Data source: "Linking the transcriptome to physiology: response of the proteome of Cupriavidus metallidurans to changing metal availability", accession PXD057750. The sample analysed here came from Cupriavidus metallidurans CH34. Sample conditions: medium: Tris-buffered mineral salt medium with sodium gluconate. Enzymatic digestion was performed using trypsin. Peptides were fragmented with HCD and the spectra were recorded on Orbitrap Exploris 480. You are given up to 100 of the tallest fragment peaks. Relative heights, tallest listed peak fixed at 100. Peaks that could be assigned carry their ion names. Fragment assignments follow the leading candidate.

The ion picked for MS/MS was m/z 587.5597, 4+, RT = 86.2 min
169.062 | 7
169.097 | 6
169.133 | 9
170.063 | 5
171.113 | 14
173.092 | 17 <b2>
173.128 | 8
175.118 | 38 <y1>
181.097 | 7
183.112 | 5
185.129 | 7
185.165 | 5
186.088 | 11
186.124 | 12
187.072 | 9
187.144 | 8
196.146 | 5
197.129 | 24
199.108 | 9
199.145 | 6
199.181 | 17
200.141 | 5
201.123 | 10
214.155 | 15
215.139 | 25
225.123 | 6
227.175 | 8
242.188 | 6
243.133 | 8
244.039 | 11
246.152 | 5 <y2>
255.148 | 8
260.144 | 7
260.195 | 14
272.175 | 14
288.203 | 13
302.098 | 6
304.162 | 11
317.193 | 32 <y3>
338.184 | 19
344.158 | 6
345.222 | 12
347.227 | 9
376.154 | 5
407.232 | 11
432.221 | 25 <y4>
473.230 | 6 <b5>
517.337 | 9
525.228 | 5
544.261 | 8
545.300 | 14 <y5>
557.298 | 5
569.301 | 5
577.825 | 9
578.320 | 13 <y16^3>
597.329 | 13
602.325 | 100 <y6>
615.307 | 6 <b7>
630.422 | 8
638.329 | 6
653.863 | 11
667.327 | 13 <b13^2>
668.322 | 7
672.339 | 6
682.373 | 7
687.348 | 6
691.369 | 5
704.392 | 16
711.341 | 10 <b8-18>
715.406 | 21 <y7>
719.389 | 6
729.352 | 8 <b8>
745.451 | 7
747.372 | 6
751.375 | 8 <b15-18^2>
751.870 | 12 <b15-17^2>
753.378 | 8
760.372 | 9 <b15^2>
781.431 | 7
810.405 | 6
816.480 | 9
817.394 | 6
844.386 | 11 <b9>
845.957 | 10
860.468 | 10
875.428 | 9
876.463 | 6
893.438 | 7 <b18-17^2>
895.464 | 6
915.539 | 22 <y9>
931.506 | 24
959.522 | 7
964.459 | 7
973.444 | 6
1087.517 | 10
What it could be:
#1 TAGKDAANDKPTYVSLLGLDAAR: high
Monoisotopic mass: 2346.2179 Da | Mass error: -3.5 ppm | Intensity explained: 36% | Backbone bonds with an ion: 15 of 22 | Observed mass: 2346.210 Da